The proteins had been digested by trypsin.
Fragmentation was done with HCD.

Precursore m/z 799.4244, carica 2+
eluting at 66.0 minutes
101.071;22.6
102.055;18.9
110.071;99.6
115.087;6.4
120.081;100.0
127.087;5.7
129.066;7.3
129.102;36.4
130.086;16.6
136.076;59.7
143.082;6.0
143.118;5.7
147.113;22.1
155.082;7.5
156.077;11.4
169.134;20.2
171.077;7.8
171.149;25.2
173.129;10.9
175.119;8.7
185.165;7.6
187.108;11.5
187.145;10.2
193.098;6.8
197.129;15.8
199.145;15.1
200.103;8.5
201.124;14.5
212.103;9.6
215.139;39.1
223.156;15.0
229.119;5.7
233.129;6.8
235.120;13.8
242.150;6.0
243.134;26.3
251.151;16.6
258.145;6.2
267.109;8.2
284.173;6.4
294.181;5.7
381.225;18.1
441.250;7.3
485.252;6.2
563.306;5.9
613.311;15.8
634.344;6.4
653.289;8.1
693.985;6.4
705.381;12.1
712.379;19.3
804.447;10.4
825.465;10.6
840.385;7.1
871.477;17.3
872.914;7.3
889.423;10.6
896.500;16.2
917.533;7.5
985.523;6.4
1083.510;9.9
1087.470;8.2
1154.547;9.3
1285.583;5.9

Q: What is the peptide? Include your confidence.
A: ELLEQNPSFVFFK
Confidence: 0.90

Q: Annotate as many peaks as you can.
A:
147.113  y1+
294.181  y2+
441.250  y3+
871.477  y7+
985.523  y8+
243.134  b2+
485.252  b4+
613.311  b5+
129.102  y1-H2O+
130.086  y1-NH3+
102.055  a1+
215.139  a2+
101.071  immonium Q
120.081  immonium F